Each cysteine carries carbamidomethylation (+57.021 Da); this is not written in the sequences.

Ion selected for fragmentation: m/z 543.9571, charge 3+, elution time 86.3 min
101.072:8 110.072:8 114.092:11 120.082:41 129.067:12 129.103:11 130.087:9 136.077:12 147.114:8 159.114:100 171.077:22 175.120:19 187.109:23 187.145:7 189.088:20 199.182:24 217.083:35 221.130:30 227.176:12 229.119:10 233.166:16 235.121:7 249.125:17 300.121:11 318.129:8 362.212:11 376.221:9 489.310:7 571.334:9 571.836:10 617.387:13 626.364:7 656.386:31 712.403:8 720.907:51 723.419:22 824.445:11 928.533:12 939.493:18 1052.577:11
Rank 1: TDTFIIDTPHIGATK
Probability correct: 99%
Lower-ranked matches: n/a
Modifications: none
Precursor error: +5.2 ppm
Taxon: Candida albicans
Order not fixed by the main ion series: T1-D2, F4-I5, D7-T8, G12-T14
Matched peaks: imm(F) at 120.082 | b2 at 217.083 | y7 at 723.419 | a2 at 189.088 | y9 at 939.493 | y7²⁺ at 362.212 | y1-H2O at 129.103 | b3-H2O at 300.121 | y10 at 1052.577 | y1-NH3 at 130.087 | y4 at 376.221 | y1 at 147.114 | b3 at 318.129 | imm(H) at 110.072 | y5 at 489.310 | y6 at 626.364

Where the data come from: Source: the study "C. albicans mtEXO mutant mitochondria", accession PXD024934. The sample under study is from Candida albicans. The sample was digested using trypsin. Spectra from LTQ Orbitrap Elite, fragmentation method HCD.